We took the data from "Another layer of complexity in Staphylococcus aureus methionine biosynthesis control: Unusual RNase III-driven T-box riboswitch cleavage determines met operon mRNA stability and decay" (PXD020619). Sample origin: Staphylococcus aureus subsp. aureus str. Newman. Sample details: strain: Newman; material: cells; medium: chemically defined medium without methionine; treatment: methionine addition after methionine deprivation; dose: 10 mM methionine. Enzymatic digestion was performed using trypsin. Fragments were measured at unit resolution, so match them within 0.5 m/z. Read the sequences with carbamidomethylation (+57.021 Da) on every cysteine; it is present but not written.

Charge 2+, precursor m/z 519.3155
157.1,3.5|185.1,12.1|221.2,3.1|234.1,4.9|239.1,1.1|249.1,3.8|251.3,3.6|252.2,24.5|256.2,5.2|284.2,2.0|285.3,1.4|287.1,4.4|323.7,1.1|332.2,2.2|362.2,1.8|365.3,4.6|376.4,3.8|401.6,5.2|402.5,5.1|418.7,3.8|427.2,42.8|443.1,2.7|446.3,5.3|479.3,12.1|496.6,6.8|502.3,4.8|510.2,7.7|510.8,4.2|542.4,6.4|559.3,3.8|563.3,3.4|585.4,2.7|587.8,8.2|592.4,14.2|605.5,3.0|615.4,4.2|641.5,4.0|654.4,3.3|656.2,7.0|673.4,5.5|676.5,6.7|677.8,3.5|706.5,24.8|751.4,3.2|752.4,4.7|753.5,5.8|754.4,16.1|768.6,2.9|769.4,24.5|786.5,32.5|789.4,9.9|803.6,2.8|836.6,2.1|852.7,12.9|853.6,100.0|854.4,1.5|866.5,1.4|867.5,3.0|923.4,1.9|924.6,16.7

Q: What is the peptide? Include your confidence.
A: IAFNINIPK[Label:13C(6)15N(2)] (very strong, 99%)

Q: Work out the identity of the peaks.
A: y(7) = 853.6; y(7)^2 = 427.2; b(7) = 786.5; y(6) = 706.5; y(2) = 252.2; b(7)-NH3 = 769.4; y(8) = 924.6; y(5) = 592.4; b(2) = 185.1; y(4) = 479.3; b(5)-NH3 = 542.4; b(6) = 673.4; b(4) = 446.3; y(2)-H2O = 234.1; y(3) = 365.3; b(5) = 559.3; a(2) = 157.1; b(3) = 332.2; y(7) isotope = 854.4; b(8)-NH3 = 866.5

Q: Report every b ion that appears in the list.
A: b2, b3, b4, b5, b6 and b7.

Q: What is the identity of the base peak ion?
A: For m/z 853.6, the assignment is y(7): the last 7 residues (FNINIPK), charge 1+.